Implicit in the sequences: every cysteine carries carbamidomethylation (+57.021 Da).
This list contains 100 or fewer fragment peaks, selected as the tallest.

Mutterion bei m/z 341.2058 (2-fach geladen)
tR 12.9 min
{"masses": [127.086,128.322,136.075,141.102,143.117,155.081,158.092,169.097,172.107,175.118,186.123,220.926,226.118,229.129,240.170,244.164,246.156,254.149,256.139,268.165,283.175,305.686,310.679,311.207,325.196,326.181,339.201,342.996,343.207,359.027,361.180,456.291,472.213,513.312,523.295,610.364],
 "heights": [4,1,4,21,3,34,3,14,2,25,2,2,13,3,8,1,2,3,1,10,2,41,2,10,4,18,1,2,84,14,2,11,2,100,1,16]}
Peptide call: APGLRAP [20%] / APAPVAR [10%]
Peak annotations (top candidate): y3 (343.207); y4 (456.291); y5 (513.312); y6 (610.364); y6^2 (305.686); b2 (169.097); b3 (226.118); b4 (339.201); y3-H2O (325.196); y3-NH3 (326.181); a2 (141.102); a4 (311.207); int PG-CO (127.086); int PG (155.081); int PGL (268.165)

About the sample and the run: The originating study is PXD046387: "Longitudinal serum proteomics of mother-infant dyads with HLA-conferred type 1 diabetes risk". The analysed material came from Homo sapiens. Conditions of this sample: material: cord blood serum; clinical group: HLA-conferred type 1 diabetes risk; time: birth. The protease used was trypsin. Acquisition: HCD on Q Exactive HF.